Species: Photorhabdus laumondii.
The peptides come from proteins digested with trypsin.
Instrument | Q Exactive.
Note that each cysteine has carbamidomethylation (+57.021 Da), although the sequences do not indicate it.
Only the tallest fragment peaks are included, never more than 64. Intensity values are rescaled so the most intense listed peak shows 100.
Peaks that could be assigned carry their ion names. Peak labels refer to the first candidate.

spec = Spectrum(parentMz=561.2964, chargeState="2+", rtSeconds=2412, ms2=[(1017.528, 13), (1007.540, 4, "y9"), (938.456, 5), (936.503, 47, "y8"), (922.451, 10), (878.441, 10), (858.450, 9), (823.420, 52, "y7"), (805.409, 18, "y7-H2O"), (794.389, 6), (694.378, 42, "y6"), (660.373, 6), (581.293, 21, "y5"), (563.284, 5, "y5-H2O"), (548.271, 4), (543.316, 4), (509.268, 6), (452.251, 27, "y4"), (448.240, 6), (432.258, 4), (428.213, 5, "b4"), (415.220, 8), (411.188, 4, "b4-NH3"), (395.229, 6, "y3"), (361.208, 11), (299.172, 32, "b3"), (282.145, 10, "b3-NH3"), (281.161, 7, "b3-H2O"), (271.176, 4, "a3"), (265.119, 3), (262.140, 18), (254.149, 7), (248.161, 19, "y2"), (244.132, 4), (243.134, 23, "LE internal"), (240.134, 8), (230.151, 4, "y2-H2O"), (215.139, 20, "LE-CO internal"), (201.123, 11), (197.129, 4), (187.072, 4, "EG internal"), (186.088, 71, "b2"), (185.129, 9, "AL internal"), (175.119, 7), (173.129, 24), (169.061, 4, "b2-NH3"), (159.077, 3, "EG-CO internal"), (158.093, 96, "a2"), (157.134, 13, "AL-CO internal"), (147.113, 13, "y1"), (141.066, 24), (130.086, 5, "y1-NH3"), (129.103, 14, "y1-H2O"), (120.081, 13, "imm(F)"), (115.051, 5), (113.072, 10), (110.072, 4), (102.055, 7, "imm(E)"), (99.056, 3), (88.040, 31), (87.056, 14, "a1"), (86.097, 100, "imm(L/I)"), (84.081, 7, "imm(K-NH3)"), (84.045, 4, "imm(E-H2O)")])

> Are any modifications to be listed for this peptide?
No.

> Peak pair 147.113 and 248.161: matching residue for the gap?
Peak-to-peak difference 101.048; matches threonine (T), residue mass 101.048.

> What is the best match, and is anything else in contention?
NALELEGFTK [high]

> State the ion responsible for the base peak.
The annotation at m/z 86.097 is imm(L/I), which stands for the immonium ion of leucine or isoleucine.

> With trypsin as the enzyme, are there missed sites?
None.

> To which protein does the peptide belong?
Probable ATP-binding protein YbiT (GPY51_00710, A0A6L9JII4), residues 318 to 327.